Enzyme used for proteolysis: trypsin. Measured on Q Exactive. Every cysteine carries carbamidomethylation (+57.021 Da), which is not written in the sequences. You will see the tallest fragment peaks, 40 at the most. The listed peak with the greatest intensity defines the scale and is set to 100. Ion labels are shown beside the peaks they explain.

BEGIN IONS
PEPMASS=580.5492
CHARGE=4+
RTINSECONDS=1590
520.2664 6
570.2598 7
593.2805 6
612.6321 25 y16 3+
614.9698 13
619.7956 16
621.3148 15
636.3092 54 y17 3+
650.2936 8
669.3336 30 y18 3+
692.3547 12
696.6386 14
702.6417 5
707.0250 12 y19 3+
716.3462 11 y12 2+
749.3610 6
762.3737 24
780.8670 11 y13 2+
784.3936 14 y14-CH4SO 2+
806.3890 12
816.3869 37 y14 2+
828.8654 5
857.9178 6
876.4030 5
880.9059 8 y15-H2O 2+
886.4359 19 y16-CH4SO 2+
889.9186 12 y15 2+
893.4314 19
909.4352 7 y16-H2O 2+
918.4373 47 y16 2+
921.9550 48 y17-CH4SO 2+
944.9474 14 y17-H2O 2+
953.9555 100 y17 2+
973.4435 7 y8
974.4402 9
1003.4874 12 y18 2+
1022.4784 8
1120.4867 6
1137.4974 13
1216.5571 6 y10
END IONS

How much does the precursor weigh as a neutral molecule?
2318.168 Da, which is the difference m/z − 1.00728 multiplied by 4.

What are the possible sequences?
#1 SIIVAGFAESKKDHGNEM[Oxidation]IEK (99%)
Probable second peptide in the scan: TIASPGHGIM[Oxidation]AMDESNATCGKR (4+, m/z 580.77): y4 520.2664, y5 621.3148, y6 692.3547, y8 893.4314, y10 1137.4974